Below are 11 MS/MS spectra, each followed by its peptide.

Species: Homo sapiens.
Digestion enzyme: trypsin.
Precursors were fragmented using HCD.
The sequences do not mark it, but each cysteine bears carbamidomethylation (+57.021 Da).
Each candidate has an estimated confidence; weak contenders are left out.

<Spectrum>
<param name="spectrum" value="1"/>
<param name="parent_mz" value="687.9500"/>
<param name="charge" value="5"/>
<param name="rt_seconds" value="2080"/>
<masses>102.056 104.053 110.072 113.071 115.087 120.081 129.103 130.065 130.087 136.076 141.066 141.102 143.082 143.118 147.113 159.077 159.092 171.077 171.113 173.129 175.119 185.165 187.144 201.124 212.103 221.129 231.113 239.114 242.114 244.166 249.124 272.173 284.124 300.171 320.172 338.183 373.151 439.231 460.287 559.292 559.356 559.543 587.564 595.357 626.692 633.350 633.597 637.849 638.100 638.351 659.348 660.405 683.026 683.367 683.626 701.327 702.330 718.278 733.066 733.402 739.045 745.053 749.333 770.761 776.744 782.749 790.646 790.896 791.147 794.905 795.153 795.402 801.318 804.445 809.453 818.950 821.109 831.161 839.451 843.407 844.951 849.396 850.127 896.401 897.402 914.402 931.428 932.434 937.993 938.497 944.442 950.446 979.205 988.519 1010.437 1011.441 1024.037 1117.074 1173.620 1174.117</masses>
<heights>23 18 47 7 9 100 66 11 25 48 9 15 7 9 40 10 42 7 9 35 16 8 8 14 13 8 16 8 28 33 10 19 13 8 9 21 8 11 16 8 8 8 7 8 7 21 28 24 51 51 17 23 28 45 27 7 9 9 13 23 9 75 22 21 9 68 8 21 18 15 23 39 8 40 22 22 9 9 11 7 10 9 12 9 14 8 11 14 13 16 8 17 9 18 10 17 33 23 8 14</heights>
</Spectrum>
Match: ASTPNGYDNGIIWATWKTRWYSMKKTTMK 0.90
Interpreted peaks:
m/z 745.053: y17^3
m/z 782.749: y18^3
m/z 129.103: y1-H2O
m/z 136.076: immonium Y
m/z 683.367: y16^3 13C
m/z 159.092: immonium W
m/z 147.113: y1
m/z 1024.037: y16^2
m/z 683.026: y16^3
m/z 242.114: b3-H2O
m/z 130.087: y1-NH3
m/z 1117.074: y17^2
m/z 988.519: y15^2
m/z 104.053: immonium M
m/z 659.348: y15^3
m/z 938.497: y14^2 13C
m/z 1174.117: y18^2 13C
m/z 937.993: y14^2
m/z 839.451: y20^3
m/z 159.077: b2
m/z 844.951: y13^2
m/z 141.066: b2-H2O
m/z 1173.620: y18^2
m/z 559.292: y9^2

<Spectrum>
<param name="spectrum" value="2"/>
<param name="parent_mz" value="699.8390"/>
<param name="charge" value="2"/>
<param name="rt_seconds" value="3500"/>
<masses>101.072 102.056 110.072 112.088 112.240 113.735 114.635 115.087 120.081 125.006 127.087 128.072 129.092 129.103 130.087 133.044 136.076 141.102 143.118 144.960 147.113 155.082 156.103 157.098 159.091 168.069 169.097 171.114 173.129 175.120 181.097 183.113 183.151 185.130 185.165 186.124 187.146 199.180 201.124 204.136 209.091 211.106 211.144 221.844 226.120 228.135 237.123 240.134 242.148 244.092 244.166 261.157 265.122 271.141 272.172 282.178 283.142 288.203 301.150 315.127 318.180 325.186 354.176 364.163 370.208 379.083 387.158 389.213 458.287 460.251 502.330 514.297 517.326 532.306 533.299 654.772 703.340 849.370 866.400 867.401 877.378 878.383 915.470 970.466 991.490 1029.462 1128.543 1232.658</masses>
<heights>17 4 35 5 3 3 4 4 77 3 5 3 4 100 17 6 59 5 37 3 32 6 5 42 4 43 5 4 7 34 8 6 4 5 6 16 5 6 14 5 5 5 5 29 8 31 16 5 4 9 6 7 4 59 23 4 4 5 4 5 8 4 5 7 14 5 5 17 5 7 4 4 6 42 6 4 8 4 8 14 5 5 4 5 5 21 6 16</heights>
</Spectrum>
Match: [+43.0058]-INVYYNEAAGNK 0.99
Interpreted peaks:
m/z 129.103: a1
m/z 271.141: b2
m/z 136.076: immonium Y
m/z 157.098: b1
m/z 147.113: y1
m/z 1029.462: y9
m/z 389.213: y4
m/z 130.087: y1-NH3
m/z 370.208: b3
m/z 318.180: y3
m/z 866.400: y8
m/z 703.340: y7
m/z 460.251: y5
m/z 261.157: y2
m/z 1128.543: y10
m/z 849.370: y8-NH3
m/z 301.150: y3-NH3
m/z 102.056: immonium E

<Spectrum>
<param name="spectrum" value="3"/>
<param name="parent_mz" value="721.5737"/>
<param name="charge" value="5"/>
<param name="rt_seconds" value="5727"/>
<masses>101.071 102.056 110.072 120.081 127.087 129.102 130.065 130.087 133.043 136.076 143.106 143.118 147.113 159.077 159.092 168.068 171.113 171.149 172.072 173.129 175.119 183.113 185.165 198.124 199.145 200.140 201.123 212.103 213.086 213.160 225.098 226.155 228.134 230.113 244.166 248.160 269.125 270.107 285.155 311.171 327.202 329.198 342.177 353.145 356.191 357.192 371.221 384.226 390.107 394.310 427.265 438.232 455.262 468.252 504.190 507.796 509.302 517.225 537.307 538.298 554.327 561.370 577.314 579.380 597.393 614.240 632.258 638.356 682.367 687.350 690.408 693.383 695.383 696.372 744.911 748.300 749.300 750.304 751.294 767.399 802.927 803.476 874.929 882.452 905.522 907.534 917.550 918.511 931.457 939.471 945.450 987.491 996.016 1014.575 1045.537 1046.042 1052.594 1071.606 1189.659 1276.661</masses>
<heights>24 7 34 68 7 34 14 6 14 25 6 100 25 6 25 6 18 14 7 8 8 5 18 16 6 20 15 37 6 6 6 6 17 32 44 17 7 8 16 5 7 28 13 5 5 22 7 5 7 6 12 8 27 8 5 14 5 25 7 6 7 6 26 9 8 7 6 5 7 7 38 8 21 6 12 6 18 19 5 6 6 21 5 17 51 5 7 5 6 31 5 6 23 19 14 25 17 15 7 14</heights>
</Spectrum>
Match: AVGNIVTGTDEQTQVVLNCDVLSHFPNLLSHPK at M+1 0.90
Interpreted peaks:
m/z 143.118: a2
m/z 120.081: immonium F
m/z 905.522: y8
m/z 244.166: y2
m/z 212.103: int(PN)
m/z 110.072: immonium H
m/z 129.102: y1-H2O
m/z 230.113: int(QT)
m/z 939.471: y16^2
m/z 455.262: b5
m/z 1046.042: y18^2 13C
m/z 147.113: y1
m/z 101.071: immonium Q
m/z 996.016: y17^2
m/z 695.383: y12^2
m/z 200.140: a3
m/z 171.113: b2
m/z 185.165: int(IV-CO)
m/z 882.452: y15^2
m/z 228.134: b3
m/z 1052.594: y9
m/z 285.155: int(GNI)
m/z 201.123: int(VT)
m/z 1045.537: y18^2
m/z 133.043: immonium C(cam)
m/z 171.149: int(VV-CO)
m/z 1276.661: y11
m/z 342.177: b4
m/z 427.265: a5
m/z 744.911: y13^2
m/z 438.232: b5-NH3
m/z 173.129: int(VT-CO)
m/z 468.252: y4
m/z 172.072: int(GN)
m/z 102.056: immonium E
m/z 1189.659: y10
m/z 687.350: y31^5
m/z 554.327: b6
m/z 537.307: b6-NH3
m/z 327.202: int(NIV)
m/z 390.107: int(NCD)
m/z 987.491: y17-NH3^2
m/z 130.087: y1-NH3
m/z 225.098: int(SH)
m/z 199.145: int(VV)
m/z 159.077: int(TG)
m/z 226.155: y2-H2O
m/z 213.160: int(IV)
m/z 384.226: int(VGNI)
m/z 183.113: int(VT-H2O)
m/z 638.356: b7-NH3

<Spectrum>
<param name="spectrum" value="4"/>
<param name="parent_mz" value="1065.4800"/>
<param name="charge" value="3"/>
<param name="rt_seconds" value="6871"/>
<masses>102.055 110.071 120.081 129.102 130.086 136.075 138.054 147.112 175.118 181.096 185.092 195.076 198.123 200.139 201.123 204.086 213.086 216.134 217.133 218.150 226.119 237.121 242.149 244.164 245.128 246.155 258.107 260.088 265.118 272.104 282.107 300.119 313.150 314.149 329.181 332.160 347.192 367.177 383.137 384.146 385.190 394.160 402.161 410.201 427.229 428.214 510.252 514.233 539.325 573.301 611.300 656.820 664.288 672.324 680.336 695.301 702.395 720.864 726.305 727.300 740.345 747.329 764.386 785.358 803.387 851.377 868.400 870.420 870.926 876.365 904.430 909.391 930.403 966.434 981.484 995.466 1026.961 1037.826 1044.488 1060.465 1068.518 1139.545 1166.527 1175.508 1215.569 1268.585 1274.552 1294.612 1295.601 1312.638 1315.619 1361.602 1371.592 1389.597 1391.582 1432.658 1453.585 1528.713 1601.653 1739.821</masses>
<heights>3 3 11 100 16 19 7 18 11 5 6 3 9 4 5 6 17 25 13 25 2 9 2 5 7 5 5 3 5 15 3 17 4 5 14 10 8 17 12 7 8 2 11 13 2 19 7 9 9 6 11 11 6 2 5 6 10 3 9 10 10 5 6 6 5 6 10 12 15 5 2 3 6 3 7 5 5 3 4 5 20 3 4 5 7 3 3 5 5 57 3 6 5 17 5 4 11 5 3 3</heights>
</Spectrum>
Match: CKLEEMGFKDTDPDSKPFSLQETYEAK at M+1 0.90
Interpreted peaks:
m/z 129.102: y1-H2O
m/z 1312.638: y11
m/z 218.150: y2
m/z 1068.518: y9
m/z 428.214: int(PDSK)
m/z 136.075: immonium Y
m/z 147.112: y1
m/z 300.119: int(PDS)
m/z 130.086: y1-NH3
m/z 870.926: y15^2 13C
m/z 272.104: b2-NH3
m/z 329.181: y3-H2O
m/z 870.420: y15^2
m/z 611.300: y5
m/z 120.081: immonium F
m/z 656.820: y11^2
m/z 868.400: y7
m/z 740.345: y6
m/z 332.160: int(PFS)
m/z 514.233: b4-NH3
m/z 347.192: y3
m/z 385.190: b3-NH3
m/z 981.484: y8
m/z 1215.569: y10
m/z 510.252: y4
m/z 764.386: y13^2
m/z 573.301: int(PFSLQ)
m/z 851.377: y7-NH3
m/z 1026.961: y18-H2O^2
m/z 1295.601: y11-NH3
m/z 1294.612: y11-H2O
m/z 314.149: int(PFS-H2O)
m/z 201.123: y2-NH3
m/z 200.139: y2-H2O
m/z 720.864: y12^2
m/z 102.055: immonium E
m/z 282.107: int(PDS-H2O)
m/z 1739.821: y15
m/z 394.160: int(ETY)

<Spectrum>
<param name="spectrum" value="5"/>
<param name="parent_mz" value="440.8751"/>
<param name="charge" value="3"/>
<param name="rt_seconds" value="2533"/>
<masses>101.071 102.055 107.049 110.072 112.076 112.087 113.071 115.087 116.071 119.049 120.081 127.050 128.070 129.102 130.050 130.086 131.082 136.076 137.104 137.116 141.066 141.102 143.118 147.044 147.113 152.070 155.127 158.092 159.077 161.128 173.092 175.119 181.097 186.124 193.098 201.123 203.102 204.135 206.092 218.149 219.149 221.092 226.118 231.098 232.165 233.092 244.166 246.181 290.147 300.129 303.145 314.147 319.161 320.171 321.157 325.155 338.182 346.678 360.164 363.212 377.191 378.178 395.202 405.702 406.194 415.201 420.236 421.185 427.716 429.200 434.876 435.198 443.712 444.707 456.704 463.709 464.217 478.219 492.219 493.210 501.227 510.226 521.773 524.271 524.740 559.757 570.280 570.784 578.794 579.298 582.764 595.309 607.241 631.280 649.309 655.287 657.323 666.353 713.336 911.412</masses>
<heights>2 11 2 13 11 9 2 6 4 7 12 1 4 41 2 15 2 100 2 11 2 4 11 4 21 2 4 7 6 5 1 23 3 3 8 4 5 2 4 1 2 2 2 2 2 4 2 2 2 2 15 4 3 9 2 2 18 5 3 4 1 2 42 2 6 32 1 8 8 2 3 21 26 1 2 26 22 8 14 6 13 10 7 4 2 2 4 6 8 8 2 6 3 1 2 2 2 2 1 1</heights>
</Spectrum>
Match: YRDGYRDGYR 0.99
Interpreted peaks:
m/z 136.076: immonium Y
m/z 395.202: y3
m/z 415.201: y6^2
m/z 463.709: b7^2
m/z 443.712: y7^2
m/z 175.119: y1
m/z 435.198: b3
m/z 338.182: y2
m/z 303.145: b2-NH3
m/z 492.219: b4
m/z 501.227: y8^2
m/z 510.226: y4
m/z 320.171: b2
m/z 112.087: immonium R-NH3
m/z 193.098: int(GY-CO)
m/z 158.092: y1-NH3
m/z 406.194: b6^2
m/z 493.210: y4-NH3
m/z 434.876: parent-H2O^3
m/z 221.092: int(GY)
m/z 649.309: y5-NH3
m/z 655.287: b5
m/z 321.157: y2-NH3
m/z 325.155: y5-NH3^2
m/z 378.178: y3-NH3
m/z 377.191: y3-H2O

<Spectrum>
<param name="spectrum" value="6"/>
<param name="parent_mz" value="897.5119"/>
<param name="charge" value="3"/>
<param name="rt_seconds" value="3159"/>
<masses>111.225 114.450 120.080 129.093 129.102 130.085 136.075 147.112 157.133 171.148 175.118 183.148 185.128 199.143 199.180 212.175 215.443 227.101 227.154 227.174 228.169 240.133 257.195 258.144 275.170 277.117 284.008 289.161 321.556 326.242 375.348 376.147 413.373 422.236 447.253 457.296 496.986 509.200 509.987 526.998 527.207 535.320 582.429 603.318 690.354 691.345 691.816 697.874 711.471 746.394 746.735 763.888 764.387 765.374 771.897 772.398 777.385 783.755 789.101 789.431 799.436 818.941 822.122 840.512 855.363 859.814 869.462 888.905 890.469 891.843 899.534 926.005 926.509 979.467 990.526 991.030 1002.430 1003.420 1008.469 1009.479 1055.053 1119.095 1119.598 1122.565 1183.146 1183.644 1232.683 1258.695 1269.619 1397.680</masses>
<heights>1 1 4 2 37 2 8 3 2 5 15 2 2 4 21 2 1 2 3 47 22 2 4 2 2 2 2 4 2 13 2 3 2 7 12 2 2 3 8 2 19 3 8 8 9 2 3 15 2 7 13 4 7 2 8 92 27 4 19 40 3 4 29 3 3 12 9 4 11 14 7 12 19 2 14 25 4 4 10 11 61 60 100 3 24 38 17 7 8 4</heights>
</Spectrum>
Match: ILVKKEELTLEGIRQFYINVER 0.90
Interpreted peaks:
m/z 1119.598: y18^2 13C
m/z 1055.053: y17^2
m/z 1119.095: y18^2
m/z 227.174: b2
m/z 789.431: y19^3 13C
m/z 1183.644: y19^2 13C
m/z 822.122: y20^3
m/z 991.030: y16^2 13C
m/z 1183.146: y19^2
m/z 199.180: a2
m/z 789.101: y19^3
m/z 926.509: y15^2 13C
m/z 1232.683: y20^2
m/z 175.118: y1
m/z 697.874: y11^2
m/z 990.526: y16^2
m/z 891.843: parent-NH3^3
m/z 326.242: b3
m/z 926.005: y15^2
m/z 859.814: y21^3
m/z 869.462: y14^2
m/z 582.429: b5
m/z 136.075: immonium Y
m/z 1258.695: b21^2
m/z 818.941: y13^2
m/z 120.080: immonium F
m/z 840.512: b7
m/z 711.471: b6

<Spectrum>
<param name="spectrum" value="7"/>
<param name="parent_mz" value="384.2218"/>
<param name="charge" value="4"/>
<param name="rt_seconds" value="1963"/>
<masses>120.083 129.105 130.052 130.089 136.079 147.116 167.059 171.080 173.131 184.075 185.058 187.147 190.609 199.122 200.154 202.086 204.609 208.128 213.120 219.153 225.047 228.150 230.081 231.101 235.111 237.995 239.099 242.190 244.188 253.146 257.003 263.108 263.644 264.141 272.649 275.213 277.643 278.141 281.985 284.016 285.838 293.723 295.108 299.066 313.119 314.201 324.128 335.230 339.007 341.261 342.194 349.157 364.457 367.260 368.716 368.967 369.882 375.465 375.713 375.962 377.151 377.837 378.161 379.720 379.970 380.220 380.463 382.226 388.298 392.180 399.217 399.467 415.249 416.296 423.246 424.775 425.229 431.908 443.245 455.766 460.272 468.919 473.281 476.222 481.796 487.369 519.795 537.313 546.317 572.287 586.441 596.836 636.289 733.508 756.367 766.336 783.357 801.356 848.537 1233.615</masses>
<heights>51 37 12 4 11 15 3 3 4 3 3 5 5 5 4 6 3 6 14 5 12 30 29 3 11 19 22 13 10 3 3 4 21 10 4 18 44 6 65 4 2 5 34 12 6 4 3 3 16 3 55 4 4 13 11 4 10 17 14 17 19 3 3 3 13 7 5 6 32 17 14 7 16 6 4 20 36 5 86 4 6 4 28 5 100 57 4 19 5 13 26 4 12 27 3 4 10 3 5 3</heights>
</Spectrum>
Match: RATLENDFVVLKK at M+1 0.90
Interpreted peaks:
m/z 481.796: y8^2
m/z 487.369: y4
m/z 120.083: immonium F
m/z 129.105: y1-H2O
m/z 388.298: y3
m/z 228.150: b2
m/z 473.281: y8-NH3^2
m/z 733.508: y6
m/z 586.441: y5
m/z 424.775: y7^2
m/z 377.151: int(NDF)
m/z 537.313: y9-H2O^2
m/z 275.213: y2
m/z 147.116: y1
m/z 367.260: y6^2
m/z 244.188: y4^2
m/z 476.222: int(NDFV)
m/z 546.317: y9^2
m/z 293.723: y5^2
m/z 848.537: y7
m/z 200.154: a2
m/z 130.089: y1-NH3
m/z 341.261: int(VLK)

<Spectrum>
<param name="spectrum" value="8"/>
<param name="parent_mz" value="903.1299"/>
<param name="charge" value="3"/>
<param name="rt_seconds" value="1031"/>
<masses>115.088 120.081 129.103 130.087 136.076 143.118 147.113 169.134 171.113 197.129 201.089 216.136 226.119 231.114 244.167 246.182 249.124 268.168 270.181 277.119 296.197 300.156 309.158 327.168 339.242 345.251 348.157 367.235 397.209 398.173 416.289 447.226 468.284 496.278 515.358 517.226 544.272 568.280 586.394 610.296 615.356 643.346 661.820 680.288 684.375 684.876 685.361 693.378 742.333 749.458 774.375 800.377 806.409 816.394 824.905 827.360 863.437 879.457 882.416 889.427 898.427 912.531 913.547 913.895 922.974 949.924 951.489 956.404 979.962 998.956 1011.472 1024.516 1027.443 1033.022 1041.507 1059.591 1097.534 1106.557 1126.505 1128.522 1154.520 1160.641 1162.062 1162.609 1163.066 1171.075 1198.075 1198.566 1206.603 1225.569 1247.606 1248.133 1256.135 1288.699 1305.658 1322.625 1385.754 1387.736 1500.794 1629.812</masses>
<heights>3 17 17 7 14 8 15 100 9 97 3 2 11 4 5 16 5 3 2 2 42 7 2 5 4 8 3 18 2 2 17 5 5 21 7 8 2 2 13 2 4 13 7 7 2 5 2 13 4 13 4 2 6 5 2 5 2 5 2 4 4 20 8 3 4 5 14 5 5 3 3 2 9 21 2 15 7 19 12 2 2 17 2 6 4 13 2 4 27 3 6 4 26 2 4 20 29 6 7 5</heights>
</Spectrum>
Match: PVVAEFYGSKEDPQTFYYAVAVVK 0.99
Interpreted peaks:
m/z 169.134: a2
m/z 197.129: b2
m/z 296.197: b3
m/z 1385.754: y12
m/z 1206.603: y21^2
m/z 1256.135: y22^2
m/z 1033.022: y18^2
m/z 496.278: b5
m/z 1322.625: b12
m/z 912.531: y8
m/z 1106.557: y19^2
m/z 367.235: b4
m/z 416.289: y4
m/z 129.103: y1-H2O
m/z 1160.641: y10
m/z 120.081: immonium F
m/z 246.182: y2
m/z 1059.591: y9
m/z 147.113: y1
m/z 951.489: y17^2
m/z 136.076: immonium Y
m/z 1171.075: y20^2
m/z 643.346: b6
m/z 586.394: y6
m/z 749.458: y7
m/z 693.378: y12^2
m/z 226.119: int(PQ)
m/z 171.113: int(VA)
m/z 345.251: y3
m/z 143.118: int(VA-CO)
m/z 1500.794: y13
m/z 515.358: y5
m/z 661.820: b12^2
m/z 300.156: int(VAE)
m/z 130.087: y1-NH3
m/z 1247.606: y22-NH3^2
m/z 806.409: b7
m/z 249.124: int(TF)
m/z 1629.812: y14
m/z 816.394: b15-NH3^2
m/z 468.284: a5
m/z 879.457: y15^2
m/z 327.168: int(PQT)
m/z 447.226: int(VAEF)
m/z 979.962: b17^2
m/z 339.242: a4
m/z 231.114: int(TF-H2O)
m/z 774.375: b14^2
m/z 889.427: b16-H2O^2
m/z 922.974: y16^2
m/z 615.356: a6
m/z 1305.658: y23^2
m/z 898.427: b16^2
m/z 201.089: int(AE)
m/z 348.157: int(AEF)
m/z 216.136: int(SK)
m/z 1024.516: y18-NH3^2
m/z 1162.062: y20-H2O^2
m/z 684.375: y12-H2O^2
m/z 824.905: b15^2
m/z 1288.699: y11
m/z 1198.075: y21-NH3^2
m/z 863.437: b8
m/z 277.119: int(EF)
m/z 309.158: int(PQT-H2O)
m/z 270.181: int(VVA)
m/z 398.173: int(YYA)

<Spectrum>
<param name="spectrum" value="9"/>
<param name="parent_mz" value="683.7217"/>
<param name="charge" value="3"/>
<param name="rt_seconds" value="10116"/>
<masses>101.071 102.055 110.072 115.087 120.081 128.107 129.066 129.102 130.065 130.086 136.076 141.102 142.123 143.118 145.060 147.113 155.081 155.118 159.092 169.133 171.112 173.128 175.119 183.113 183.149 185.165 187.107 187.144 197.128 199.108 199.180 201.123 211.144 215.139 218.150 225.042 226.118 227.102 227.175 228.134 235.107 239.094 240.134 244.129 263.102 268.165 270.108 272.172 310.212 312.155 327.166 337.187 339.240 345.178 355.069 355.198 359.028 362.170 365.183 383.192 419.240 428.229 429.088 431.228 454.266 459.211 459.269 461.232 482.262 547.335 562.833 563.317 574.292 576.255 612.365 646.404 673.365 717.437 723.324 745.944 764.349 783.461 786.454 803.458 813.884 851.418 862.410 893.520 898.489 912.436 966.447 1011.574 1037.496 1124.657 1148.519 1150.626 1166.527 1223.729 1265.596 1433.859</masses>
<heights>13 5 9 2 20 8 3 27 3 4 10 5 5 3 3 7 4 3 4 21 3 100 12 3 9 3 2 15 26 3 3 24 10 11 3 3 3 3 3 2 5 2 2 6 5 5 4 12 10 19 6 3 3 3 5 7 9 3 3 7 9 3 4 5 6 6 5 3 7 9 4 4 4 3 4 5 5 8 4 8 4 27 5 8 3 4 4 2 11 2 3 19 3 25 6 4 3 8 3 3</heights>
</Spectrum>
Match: TVSGVN[+0.9840]GPLVILDHVKFPR 0.99
Interpreted peaks:
m/z 173.128: a2
m/z 783.461: y6
m/z 1124.657: y9
m/z 201.123: b2
m/z 120.081: immonium F
m/z 1011.574: y8
m/z 272.172: y2
m/z 175.119: y1
m/z 898.489: y7
m/z 310.212: int(PLV)
m/z 211.144: int(PL)
m/z 419.240: y3
m/z 547.335: y4
m/z 110.072: immonium H
m/z 183.149: int(PL-CO)
m/z 717.437: y12^2
m/z 745.944: y13^2
m/z 1223.729: y10
m/z 803.458: y14^2
m/z 383.192: int(N[+0.9840]GPL)
m/z 327.166: b4-H2O
m/z 244.129: int(VSG)
m/z 646.404: y5
m/z 268.165: int(GPL)
m/z 612.365: y10^2
m/z 270.108: int(N[+0.9840]GP)
m/z 562.833: y9^2
m/z 155.081: int(GP)
m/z 226.118: int(VSG-H2O)
m/z 345.178: b4
m/z 1433.859: y12
m/z 145.060: int(SG)
m/z 227.175: int(IL)
m/z 199.180: int(IL-CO)
m/z 183.113: b2-H2O
m/z 187.107: int(VS)

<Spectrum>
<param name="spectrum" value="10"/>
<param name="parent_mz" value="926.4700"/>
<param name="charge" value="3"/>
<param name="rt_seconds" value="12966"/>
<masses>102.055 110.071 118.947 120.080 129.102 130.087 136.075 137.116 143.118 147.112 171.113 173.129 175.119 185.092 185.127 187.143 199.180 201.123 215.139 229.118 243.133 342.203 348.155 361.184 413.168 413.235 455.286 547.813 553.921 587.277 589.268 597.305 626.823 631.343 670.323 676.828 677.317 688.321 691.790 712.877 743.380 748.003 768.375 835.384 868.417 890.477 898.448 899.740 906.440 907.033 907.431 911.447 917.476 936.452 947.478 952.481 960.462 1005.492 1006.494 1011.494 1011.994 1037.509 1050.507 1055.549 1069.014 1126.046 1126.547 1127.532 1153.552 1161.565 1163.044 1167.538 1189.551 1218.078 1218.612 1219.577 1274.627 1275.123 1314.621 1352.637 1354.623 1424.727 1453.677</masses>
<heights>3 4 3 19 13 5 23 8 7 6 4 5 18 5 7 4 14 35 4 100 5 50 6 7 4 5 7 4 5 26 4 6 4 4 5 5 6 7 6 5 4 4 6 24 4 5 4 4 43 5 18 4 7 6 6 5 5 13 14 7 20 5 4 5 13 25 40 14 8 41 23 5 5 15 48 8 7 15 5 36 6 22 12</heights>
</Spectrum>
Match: VEIIANDQGNRITPSYVAFTPEGER at M+1 0.90
Interpreted peaks:
m/z 229.118: b2
m/z 342.203: b3
m/z 906.440: y8
m/z 1161.565: y21^2
m/z 1126.547: y20^2 13C
m/z 1352.637: y12
m/z 201.123: a2
m/z 587.277: y5
m/z 1126.046: y20^2
m/z 835.384: y7
m/z 136.075: immonium Y
m/z 1424.727: b13
m/z 1011.994: y18^2 13C
m/z 120.080: immonium F
m/z 175.119: y1
m/z 1275.123: y23^2 13C
m/z 1218.078: y22^2
m/z 1006.494: y9 13C
m/z 1069.014: y19^2
m/z 1005.492: y9
m/z 1453.677: y13
m/z 688.321: y6
m/z 455.286: b4
m/z 361.184: y3
m/z 1274.627: y23^2
m/z 143.118: int(VA-CO)
m/z 1011.494: y18^2
m/z 185.127: int(IA)
m/z 947.478: y17^2
m/z 348.155: int(PSY)
m/z 597.305: b11-NH3^2
m/z 712.877: b13^2
m/z 676.828: y12^2
m/z 670.323: y6-H2O
m/z 185.092: int(PS)
m/z 1037.509: b10-NH3
m/z 243.133: int(EI)
m/z 171.113: int(VA)
m/z 413.168: int(PEGE)
m/z 187.143: int(IT-CO)
m/z 215.139: int(IT)
m/z 102.055: immonium E

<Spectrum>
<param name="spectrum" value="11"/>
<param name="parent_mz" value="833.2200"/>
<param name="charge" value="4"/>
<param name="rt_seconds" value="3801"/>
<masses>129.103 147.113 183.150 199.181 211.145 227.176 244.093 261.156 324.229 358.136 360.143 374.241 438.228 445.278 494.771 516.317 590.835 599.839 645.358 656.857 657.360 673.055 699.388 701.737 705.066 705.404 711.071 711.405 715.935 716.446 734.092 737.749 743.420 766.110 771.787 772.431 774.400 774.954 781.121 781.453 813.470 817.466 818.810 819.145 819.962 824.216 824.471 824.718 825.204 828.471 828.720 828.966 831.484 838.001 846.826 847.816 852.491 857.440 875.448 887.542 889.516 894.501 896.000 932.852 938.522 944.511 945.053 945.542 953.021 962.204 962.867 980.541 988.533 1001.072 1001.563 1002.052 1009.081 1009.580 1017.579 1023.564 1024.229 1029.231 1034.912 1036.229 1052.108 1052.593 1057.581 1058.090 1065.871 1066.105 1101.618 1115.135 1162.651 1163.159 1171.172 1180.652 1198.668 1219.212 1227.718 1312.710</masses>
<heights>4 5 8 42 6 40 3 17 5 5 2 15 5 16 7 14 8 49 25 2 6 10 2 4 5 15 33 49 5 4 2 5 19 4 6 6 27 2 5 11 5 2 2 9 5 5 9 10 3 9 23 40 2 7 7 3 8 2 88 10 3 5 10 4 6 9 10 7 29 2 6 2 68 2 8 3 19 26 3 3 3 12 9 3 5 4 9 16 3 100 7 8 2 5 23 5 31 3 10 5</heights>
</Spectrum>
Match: IITTTNLHPVKIVMLVNENPLLTEEAALNK at M+1 0.90
Interpreted peaks:
m/z 1066.105: b19^2
m/z 875.448: y8
m/z 988.533: y9
m/z 599.839: y11^2
m/z 711.405: b19^3 13C
m/z 199.181: a2
m/z 227.176: b2
m/z 828.966: parent-NH3^4 13C
m/z 711.071: b19^3
m/z 1198.668: y11
m/z 774.400: y7
m/z 1009.580: b18^2 13C
m/z 645.358: y6
m/z 1171.172: b21^2
m/z 828.720: parent-NH3^4
m/z 743.420: b20^3
m/z 1009.081: b18^2
m/z 261.156: y2
m/z 1058.090: b19-NH3^2 13C
m/z 445.278: y4
m/z 374.241: y3
m/z 516.317: y5
m/z 781.453: b14^2
m/z 887.542: b16^2
m/z 673.055: b18^3
m/z 1227.718: b22^2
m/z 1034.912: y28^3
m/z 1057.581: b19-NH3^2
m/z 828.471: parent-H2O^4
m/z 819.145: b22^3 13C
m/z 852.491: b23^3
m/z 183.150: int(PL-CO)
m/z 590.835: y11-H2O^2
m/z 494.771: y9^2
m/z 838.001: b15^2
m/z 1101.618: y10
m/z 211.145: int(PL)
m/z 657.360: y12^2 13C
m/z 938.522: b25^3
m/z 715.935: b13^2
m/z 147.113: y1
m/z 1312.710: y12
m/z 1163.159: b21-NH3^2 13C
m/z 438.228: y8^2
m/z 1180.652: y11-H2O
m/z 324.229: int(PLL)
m/z 894.501: b8
m/z 358.136: int(NEN)
m/z 781.121: b21^3
m/z 129.103: y1-H2O
m/z 244.093: int(NE)
m/z 1219.212: b22-NH3^2
m/z 1023.564: b28^3
m/z 857.440: y8-H2O
m/z 818.810: b22^3
m/z 1162.651: b21-NH3^2
m/z 656.857: y12^2
m/z 962.204: b26^3
m/z 360.143: int(TEE)